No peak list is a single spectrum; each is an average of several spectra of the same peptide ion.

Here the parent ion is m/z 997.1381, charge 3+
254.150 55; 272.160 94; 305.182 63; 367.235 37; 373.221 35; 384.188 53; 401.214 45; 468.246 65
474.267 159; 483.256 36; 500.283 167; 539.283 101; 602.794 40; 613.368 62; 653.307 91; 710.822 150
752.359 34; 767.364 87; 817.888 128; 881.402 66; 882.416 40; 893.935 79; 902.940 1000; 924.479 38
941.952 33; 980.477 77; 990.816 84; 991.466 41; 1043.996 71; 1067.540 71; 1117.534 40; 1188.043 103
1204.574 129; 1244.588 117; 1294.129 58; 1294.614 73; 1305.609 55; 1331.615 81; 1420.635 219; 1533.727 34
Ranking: {"NTK(+58.01)VIC(+58.01)QGFTGSQGTFHSEQAIAYGTK": "very likely, 90%"}
Modified residues: carboxymethylation on K3 and carboxymethylation on C6
Chemical formula: C129H197N35O45S
Intensity explained: 16%
Cleavages seen: 7 of 26
Organism: Escherichia coli
Fragment matches:
mz,ion
305.182,y3
384.188,b3-H2O
468.246,y4
483.256,b4-H2O
539.283,y5
882.416,y17-H2O++
941.952,y18++
991.466,prec-NH3+++
1043.996,y20++
1067.540,y10
1294.614,y24++

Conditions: The biological source of the sample is Escherichia coli. Frag. method: HCD.